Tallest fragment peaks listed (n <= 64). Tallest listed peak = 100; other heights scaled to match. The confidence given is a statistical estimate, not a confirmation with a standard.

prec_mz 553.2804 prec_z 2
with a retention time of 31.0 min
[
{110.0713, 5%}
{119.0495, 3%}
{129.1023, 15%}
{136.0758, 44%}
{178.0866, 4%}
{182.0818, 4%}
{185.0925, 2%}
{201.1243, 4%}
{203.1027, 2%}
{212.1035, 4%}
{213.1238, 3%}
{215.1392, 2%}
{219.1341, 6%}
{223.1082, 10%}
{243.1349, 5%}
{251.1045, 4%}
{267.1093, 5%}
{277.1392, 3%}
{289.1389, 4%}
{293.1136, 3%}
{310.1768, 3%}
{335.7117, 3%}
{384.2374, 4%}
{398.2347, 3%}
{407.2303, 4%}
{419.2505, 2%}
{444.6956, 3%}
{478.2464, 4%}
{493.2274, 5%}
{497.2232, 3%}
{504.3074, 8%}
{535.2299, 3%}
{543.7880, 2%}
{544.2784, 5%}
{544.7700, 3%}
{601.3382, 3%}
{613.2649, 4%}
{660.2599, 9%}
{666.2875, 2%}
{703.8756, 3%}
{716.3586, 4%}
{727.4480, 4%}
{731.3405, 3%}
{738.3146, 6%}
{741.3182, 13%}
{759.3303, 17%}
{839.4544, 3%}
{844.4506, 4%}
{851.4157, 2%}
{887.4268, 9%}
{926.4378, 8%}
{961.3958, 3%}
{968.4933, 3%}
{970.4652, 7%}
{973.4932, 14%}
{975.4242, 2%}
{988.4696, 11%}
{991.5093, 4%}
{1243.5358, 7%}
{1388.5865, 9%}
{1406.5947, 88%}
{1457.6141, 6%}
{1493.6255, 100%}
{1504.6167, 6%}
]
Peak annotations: 219.1341 = y2 +TV; 839.4544 = y7; 968.4933 = y8 +E; 267.1093 = b2 +HE; 660.2599 = b5 +YTE; 759.3303 = b6 +V; 887.4268 = b7 +K; 988.4696 = b8 +T; 201.1243 = y2-H2O; 215.1392 = y4-NH3 2+; 741.3182 = b6-H2O; 970.4652 = b8-H2O; 731.3405 = a6; 544.2784 = prec-H2O 2+; 544.7700 = prec-NH3 2+; 493.2274 = internal-YTEV; 110.0713 = immonium H; 136.0758 = immonium Y
Candidates, best first: {"HEYTEVKTV": "99%"}
Calculated mass: 1104.5451 Da
Error: +1.0 ppm
Matched intensity: 28%
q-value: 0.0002
Taxon: Homo sapiens
Precursor neutral mass: 1104.546 Da

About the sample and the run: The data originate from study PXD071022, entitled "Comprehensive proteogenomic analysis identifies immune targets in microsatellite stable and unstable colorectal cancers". Sampled organism(s): Homo sapiens. HLA class I immunopeptidomics of primary colorectal tumours was combined with matched RNA-seq. The aim was to find tumour-associated and aberrantly expressed tumour-specific antigens, and to test whether microsatellite-stable tumours are antigen poor compared with microsatellite-unstable ones. Each tumour gave one immunoprecipitation, injected twice. Conditions of this sample: material: primary tumor tissue (large intestine); clinical group: mucinous adenocarcinoma; extract: HLA class I peptides (W6/32 immunoprecipitation). Protease: none. Recorded on Orbitrap Ascend.